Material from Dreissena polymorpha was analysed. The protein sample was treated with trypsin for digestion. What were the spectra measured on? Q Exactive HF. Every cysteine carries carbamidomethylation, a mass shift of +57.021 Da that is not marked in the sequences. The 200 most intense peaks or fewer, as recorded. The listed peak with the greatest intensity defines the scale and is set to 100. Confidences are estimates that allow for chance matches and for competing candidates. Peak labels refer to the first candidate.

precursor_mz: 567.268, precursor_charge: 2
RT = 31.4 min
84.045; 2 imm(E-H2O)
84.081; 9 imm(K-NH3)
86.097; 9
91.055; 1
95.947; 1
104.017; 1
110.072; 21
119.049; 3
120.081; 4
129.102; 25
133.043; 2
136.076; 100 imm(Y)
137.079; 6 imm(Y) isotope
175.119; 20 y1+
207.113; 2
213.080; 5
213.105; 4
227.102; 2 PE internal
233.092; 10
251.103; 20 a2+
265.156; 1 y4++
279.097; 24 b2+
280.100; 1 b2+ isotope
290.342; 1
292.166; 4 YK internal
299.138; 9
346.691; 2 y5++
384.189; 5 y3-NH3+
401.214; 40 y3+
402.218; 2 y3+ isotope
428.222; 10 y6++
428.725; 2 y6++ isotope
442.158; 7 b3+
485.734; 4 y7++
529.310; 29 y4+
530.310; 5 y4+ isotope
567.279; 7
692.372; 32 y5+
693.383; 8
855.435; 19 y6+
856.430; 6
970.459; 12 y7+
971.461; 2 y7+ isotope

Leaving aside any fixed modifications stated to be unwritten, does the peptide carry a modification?
Nope.

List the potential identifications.
* YDYYKPER | 99%

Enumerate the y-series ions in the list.
y1, y3, y4, y5, y6 and y7.